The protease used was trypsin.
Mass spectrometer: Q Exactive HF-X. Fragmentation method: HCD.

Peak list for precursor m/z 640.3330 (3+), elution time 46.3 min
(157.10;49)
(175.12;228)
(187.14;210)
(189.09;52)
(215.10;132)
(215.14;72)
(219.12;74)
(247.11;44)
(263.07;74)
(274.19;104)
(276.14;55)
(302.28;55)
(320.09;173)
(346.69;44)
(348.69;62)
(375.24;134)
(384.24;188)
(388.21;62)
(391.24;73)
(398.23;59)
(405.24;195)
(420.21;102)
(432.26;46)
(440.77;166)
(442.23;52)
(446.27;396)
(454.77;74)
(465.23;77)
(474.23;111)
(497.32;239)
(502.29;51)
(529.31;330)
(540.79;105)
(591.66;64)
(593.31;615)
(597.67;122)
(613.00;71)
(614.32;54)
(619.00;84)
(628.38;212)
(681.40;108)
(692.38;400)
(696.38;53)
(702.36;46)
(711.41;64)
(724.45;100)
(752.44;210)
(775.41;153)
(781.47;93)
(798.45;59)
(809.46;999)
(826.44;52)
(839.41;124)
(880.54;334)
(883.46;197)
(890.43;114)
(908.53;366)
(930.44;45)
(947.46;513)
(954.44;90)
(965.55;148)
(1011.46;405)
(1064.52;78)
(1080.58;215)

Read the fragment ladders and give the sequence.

Precursor record: m/z 640.3330 | charge 3+ | neutral mass 1917.977 Da.

y series, reading in from the C-terminus, initial value water plus a proton (19.018):
y1 175.12: +156.10 = R
y2 274.19: +99.07 = V
y3 375.24: +101.05 = T
y4 446.27: +71.03 = A
y5 593.31: +147.04 = M(+15.99)
y6 692.38: +99.07 = V
y7 839.41: +147.03 = M(+15.99)
y8 954.44: +115.03 = D
y9 1011.46: +57.02 = G
The gap from the last y ion to the whole peptide (MH+) is 907.52, which corresponds to unidentified residues

From a start of one proton (1.007), the b ions read from the N-terminal end:
b 384.24: +383.23 = unidentified residues
b 497.32: +113.08 = L/I
b 681.40: +184.08 = a gap consistent with P + S
b 752.44: +71.04 = A
b 809.46: +57.02 = G
b 908.53: +99.07 = V
b 965.55: +57.02 = G
b 1080.58: +115.03 = D

Reading, N- to C-terminus: (383.23 Da)L(184.08 Da)AGVGDM(ox)VM(ox)ATVR (unresolved stretches are given as masses). L is written for L/I.

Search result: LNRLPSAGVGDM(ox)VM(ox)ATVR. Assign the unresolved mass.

LNR accounts for the 383.23 gap (calc. 383.228).
PS accounts for the 184.08 gap (calc. 184.085).
Calculated mass 1917.976 Da; observed 1917.977 Da.

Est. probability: 99%
Interpreted peaks:
175.12 → y1 +R
274.19 → y2 +V
375.24 → y3 +T
446.27 → y4 +A
593.31 → y5 +M(ox)
692.38 → y6 +V
346.69 → y6++
839.41 → y7 +M(ox)
420.21 → y7++
954.44 → y8 +D
1011.46 → y9 +G
384.24 → b3 +LNR
497.32 → b4 +L
681.40 → b6 +PS
752.44 → b7 +A
809.46 → b8 +G
405.24 → b8++
908.53 → b9 +V
454.77 → b9++
965.55 → b10 +G
1080.58 → b11 +D
540.79 → b11++
614.32 → b12++ +M(ox)
529.31 → y5-CH4SO
628.38 → y6-CH4SO
775.41 → y7-CH4SO
388.21 → y7-CH4SO++
890.43 → y8-CH4SO
947.46 → y9-CH4SO
724.45 → a7
781.47 → a8
880.54 → a9
619.00 → prec-CH4SO+++
157.10 → GV internal
219.12 → M(ox)V-CO internal
247.11 → M(ox)V internal
263.07 → DM(ox) internal
320.09 → GDM(ox) internal